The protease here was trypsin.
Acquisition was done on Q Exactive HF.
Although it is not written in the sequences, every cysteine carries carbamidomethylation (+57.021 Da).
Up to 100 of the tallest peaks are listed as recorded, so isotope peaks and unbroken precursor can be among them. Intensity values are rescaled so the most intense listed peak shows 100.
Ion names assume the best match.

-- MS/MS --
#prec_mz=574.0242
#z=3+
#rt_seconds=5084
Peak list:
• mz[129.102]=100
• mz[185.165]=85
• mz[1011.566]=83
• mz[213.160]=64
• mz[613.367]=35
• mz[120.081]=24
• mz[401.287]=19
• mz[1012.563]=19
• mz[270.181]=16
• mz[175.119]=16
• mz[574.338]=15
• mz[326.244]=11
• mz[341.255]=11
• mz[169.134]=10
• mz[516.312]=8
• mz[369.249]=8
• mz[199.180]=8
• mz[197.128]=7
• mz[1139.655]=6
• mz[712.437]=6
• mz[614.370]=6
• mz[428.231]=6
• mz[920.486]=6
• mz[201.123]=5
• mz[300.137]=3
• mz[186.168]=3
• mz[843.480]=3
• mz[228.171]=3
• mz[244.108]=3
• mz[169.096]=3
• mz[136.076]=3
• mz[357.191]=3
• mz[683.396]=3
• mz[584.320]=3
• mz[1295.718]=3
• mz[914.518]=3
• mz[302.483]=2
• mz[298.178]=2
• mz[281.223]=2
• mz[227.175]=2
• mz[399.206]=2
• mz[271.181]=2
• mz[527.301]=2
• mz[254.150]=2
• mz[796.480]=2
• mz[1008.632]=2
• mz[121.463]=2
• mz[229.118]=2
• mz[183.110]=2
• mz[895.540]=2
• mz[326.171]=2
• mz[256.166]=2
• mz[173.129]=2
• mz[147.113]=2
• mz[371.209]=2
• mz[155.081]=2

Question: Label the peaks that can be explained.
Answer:
175.119,y1 +R
401.287,y3 +LL
516.312,y4 +D
613.367,y5 +P
712.437,y6 +V
843.480,y7 +M
914.518,y8 +A
1011.566,y9 +P
1139.655,y10 +K
213.160,b2 +IV
326.244,b3 +L
1008.632,b10
185.165,a2
169.096,int(PA)
169.134,int(VP-CO)
197.128,int(VP)
199.180,int(LL-CO)
201.123,int(DL-CO)
227.175,int(LL)
228.171,int(VK)
229.118,int(DL)
256.166,int(VGV)
270.181,int(LVG)
300.137,int(PAM)
326.171,int(PDL)
369.249,int(VLVG)
399.206,int(PAMV)
428.231,int(KPAM)
186.168,a2 13C
271.181,int(LVG) 13C
614.370,y5 13C
1012.563,y9 13C

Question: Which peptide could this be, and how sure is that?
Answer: IVLVGVKPAMVPDLLR
Match probability: 99%
Competing matches: none

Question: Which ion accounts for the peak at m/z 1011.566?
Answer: The ion at m/z 1011.566 is y9, corresponding to the last 9 residues (PAMVPDLLR), charge 1+.

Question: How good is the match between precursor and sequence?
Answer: The theoretical m/z is 574.0233, which gives an error of +1.6 ppm.